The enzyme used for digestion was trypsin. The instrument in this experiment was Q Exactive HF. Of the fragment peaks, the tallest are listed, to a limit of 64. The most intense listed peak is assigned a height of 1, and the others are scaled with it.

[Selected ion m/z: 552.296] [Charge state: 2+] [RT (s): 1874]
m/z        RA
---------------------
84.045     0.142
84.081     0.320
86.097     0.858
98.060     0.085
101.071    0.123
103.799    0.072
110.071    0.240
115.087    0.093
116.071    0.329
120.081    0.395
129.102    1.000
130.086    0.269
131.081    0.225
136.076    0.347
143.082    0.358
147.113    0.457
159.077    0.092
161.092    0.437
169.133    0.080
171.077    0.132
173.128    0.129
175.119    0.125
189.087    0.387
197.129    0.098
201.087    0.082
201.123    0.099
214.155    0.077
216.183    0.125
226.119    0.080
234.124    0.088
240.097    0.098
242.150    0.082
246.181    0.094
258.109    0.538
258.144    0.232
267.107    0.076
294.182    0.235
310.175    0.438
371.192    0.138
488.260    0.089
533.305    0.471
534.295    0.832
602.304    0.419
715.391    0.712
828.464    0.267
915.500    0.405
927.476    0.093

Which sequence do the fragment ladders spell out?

The neutral mass of the precursor (m/z 552.296, 2+) is 1102.577 Da.

In the y series, reading runs from the C-terminus and begins at water plus a proton (19.018):
y1 147.113: +128.095 = K
y2 294.182: +147.069 = F
y4 488.260: +194.078 = perhaps G + H (order unknown)
y5 602.304: +114.044 = N
y6 715.391: +113.087 = L/I
y7 828.464: +113.073 = L/I
y8 915.500: +87.036 = S
How far from the last y ion to MH+? 188.08 = perhaps S + T (order unknown)

Together the steps give {188.08}SLLN{194.078}FK, with each open stretch written as its mass. L = Leu or Ile.

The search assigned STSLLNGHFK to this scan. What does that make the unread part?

ST accounts for the 188.08 gap (calc. 188.080).
GH accounts for the 194.078 gap (calc. 194.080).
The peptide's calculated mass is 1102.577 Da.

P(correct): 0.99
Fragment annotation: K-NH3 immonium (84.08), L/I immonium (86.10), H immonium (110.07), F immonium (120.08), y1-H2O (129.10), y1-NH3 (130.09), y1 (147.11), a2 (161.09), b2-H2O (171.08), int SL-CO (173.13), b2 (189.09), int SL (201.12), b3-H2O (258.11), y2 (294.18), b4-H2O (371.19), y4 (488.26), y5 (602.30), y6 (715.39), y7 (828.46), y8 (915.50)